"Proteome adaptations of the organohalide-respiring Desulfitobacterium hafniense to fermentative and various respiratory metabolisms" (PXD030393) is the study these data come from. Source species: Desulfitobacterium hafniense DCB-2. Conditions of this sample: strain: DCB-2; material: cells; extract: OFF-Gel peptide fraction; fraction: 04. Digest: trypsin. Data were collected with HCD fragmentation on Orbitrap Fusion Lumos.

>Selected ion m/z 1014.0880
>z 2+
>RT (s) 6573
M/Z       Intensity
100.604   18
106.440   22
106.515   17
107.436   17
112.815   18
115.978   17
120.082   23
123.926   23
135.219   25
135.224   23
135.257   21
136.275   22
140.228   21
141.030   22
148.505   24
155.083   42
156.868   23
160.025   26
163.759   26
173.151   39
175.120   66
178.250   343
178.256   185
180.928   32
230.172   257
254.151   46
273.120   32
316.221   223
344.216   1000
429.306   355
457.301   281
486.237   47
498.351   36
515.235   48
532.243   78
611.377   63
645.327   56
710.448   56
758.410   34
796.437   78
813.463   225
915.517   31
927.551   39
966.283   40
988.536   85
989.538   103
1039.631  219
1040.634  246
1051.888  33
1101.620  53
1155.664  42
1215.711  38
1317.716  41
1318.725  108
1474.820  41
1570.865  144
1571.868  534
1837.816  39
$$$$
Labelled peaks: 344.216 (b1); 429.306 (a2); 457.301 (b2); 230.172 (cleaved tag); 1040.634 (y10 iso1); 813.463 (y8); 316.221 (a1); 1039.631 (y10); 1570.865 (y15); 989.538 (b7 iso1); 988.536 (b7); 532.243 (int(PGVYD)); 796.437 (y8-NH3); 175.120 (y1); 611.377 (b4); 710.448 (b5); 645.327 (int(PGVYDI)); 1101.620 (b8); 254.151 (int(PGV)); 155.083 (int(PG)); 1317.716 (y12); 273.120 (int(GSQ))
Interpretation: [TMT6plex]-NIPGVYDIIPVGSQGIR
Certainty: 99%
Elemental formula: C89[13C]4H152N23[15N]O26 | Monoisotopic mass: 2026.1414 Da | Mass error: +9.9 ppm | Bond coverage: 8 of 16 | Source protein: PurM-like N-terminal domain-containing protein (Dhaf_3890, B8FSB8) | Position in protein: 169-185 | Organism: Desulfitobacterium hafniense | Specificity: one end was not made by the enzyme | Stretches of unproven order: P3-G4, Y6-D7, P10-I16